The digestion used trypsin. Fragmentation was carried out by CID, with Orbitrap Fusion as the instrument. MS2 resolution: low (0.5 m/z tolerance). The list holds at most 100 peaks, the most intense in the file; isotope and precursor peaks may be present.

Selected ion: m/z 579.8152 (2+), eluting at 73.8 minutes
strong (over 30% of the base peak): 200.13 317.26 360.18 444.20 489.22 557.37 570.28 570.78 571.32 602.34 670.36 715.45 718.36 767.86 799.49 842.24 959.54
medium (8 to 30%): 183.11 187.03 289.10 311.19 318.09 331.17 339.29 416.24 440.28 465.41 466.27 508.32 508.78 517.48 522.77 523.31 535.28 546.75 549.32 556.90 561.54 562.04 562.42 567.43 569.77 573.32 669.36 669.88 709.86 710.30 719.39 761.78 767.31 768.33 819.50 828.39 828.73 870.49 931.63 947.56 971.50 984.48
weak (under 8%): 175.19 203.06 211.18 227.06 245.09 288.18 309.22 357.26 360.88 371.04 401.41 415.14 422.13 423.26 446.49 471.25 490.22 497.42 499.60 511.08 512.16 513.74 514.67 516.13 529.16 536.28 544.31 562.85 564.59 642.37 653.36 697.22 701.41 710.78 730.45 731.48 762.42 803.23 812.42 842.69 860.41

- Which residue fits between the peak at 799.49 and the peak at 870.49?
  The residue mass of alanine (A) is 71.04, which matches the gap of 71.00.

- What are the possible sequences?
  AQMLLLEANR [99%]

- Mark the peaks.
  175.19 y1; 289.10 y2; 360.18 y3; 489.22 y4; 602.34 y5; 715.45 y6; 828.39 y7; 959.54 y8; 544.31 y9^2; 200.13 b2; 331.17 b3; 444.20 b4; 557.37 b5; 670.36 b6; 799.49 b7; 870.49 b8; 984.48 b9; 183.11 b2-NH3; 653.36 b6-NH3; 416.24 a4; 642.37 a6; 570.78 p-H2O^2; 490.22 y4+i

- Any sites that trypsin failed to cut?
  No missed cleavages.

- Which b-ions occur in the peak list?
  b2, b3, b4, b5, b6, b7, b8 and b9.

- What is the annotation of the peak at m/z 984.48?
  The peak at m/z 984.48 is b9: the first 9 residues (AQMLLLEAN), charge 1+.